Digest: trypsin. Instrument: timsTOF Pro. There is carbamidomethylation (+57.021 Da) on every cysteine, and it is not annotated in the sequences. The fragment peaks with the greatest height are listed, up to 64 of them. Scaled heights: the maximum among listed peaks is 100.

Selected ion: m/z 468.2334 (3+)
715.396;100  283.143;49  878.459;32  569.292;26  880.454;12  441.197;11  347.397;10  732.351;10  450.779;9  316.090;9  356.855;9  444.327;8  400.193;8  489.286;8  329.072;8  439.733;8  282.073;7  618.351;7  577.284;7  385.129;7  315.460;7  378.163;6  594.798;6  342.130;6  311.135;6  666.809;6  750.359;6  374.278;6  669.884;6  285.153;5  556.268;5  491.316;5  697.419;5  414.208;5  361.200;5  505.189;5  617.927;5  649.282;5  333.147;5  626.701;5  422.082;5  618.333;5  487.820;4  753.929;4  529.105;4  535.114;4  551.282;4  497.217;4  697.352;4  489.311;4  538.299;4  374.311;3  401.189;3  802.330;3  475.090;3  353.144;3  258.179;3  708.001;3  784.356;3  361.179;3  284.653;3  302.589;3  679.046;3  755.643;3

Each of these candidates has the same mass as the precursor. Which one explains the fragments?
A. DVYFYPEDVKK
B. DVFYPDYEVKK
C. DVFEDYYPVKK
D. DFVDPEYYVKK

A fits best. Ion matches (b and y): 8 for A, 4 for B, 2 for C and 1 for D.

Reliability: high, 99%
Annotation: 715.396 -> y6 | 878.459 -> y7 | 569.292 -> int(PEDVK) | 441.197 -> int(PEDV) | 439.733 -> y7++ | 618.351 -> y5 | 378.163 -> b3 | 594.798 -> y9++ | 342.130 -> int(PED) | 374.278 -> y3 | 505.189 -> int(YPED) | 489.311 -> y4 | 258.179 -> y2-NH3